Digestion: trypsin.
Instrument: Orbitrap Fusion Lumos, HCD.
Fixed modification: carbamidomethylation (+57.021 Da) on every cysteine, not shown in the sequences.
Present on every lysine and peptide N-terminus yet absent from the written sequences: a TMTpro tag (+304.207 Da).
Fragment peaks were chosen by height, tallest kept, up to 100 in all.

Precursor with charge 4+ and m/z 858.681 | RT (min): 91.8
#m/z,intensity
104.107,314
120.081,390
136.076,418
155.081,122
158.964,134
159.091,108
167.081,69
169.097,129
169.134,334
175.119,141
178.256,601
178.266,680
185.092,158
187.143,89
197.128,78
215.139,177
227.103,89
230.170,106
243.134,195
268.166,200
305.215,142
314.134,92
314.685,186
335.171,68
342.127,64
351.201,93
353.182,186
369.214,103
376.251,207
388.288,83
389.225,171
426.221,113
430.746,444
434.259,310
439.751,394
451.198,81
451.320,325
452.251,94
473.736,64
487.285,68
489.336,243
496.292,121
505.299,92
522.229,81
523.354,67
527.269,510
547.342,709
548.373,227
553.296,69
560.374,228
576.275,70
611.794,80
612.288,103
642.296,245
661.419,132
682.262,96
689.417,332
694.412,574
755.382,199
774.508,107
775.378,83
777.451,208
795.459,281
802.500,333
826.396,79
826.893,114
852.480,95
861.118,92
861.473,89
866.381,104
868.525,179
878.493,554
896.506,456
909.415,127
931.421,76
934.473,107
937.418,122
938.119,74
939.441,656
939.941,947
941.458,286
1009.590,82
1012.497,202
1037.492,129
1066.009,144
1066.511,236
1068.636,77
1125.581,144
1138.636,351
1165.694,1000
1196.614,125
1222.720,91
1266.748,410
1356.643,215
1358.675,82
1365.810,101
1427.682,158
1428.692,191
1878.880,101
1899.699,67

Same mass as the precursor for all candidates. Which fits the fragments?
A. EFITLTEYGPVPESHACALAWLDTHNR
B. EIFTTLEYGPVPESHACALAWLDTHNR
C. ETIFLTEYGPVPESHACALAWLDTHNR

(B)

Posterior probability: 99%
Peak labels:
120.081,Imm-F
136.076,Imm-Y
159.091,Imm-W
175.119,y1
305.215,tag ion
314.134,PES internal
351.201,GPVP internal
426.221,y3
434.259,b1
522.229,PESHA internal
527.269,y4
547.342,b2
642.296,y5
682.262,PESHAC internal
694.412,b3
755.382,y6
777.451,b4-18
795.459,b4
826.396,y14^2
826.893,y14^2 iso1
878.493,b5-18
896.506,b5
939.441,y16^2
939.941,y16^2 iso1
941.458,y7
1009.590,b6
1012.497,y8
1037.492,y18^2
1066.009,y19^2
1066.511,y19^2 iso1
1125.581,y9
1138.636,b7
1196.614,y10
1356.643,y11
1427.682,y12
1428.692,y12 iso1